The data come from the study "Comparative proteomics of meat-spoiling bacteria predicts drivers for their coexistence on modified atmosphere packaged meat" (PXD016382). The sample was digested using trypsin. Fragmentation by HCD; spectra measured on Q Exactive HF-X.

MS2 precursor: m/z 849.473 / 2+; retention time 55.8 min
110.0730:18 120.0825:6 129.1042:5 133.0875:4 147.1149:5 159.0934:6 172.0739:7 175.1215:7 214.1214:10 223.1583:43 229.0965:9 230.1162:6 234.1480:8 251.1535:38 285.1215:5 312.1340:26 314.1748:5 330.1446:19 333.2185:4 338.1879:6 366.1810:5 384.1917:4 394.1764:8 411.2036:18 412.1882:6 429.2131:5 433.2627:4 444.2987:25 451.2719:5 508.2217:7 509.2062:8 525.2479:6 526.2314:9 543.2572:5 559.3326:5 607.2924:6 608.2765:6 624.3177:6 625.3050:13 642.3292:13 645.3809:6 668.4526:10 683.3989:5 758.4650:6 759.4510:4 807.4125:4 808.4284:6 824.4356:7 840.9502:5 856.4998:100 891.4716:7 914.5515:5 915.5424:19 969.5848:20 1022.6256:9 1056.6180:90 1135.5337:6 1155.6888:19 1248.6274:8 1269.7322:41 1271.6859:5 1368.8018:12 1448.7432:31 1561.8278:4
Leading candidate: NGGTVNVSLPSIDGIVR
Probability: 0.99
Mods: none
Calculated mass: 1696.9108 Da
Intensity explained: 58%
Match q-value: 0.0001
Precursor neutral mass: 1696.931 Da
Interpreted peaks:
y8 856.4998
y10 1056.6180
y12 1269.7322
b4-18 312.1340
y4 444.2987
y9 969.5848
b4 330.1446
y11 1155.6888
b5-18 411.2036
b7-17 625.3050
b7 642.3292
y13 1368.8018
internal VN 214.1214
b6-17 526.2314
b3 229.0965
y1 175.1215
b9-18 824.4356
b2 172.0739
b7-18 624.3177
b5-17 412.1882
b6-18 525.2479
b6 543.2572
y5 559.3326
b5 429.2131
y7 759.4510
Another precursor seems to contribute: HISILEDWSGLDVSK, 2+, precursor 849.95. Ions: y1 147.1149, y2 234.1480, b2 251.1535, y3 333.2185, b3 338.1879, b4 451.2719, b7 808.4284, y8 891.4716, y10 1135.5337, y11 1248.6274, y13 1448.7432, y14 1561.8278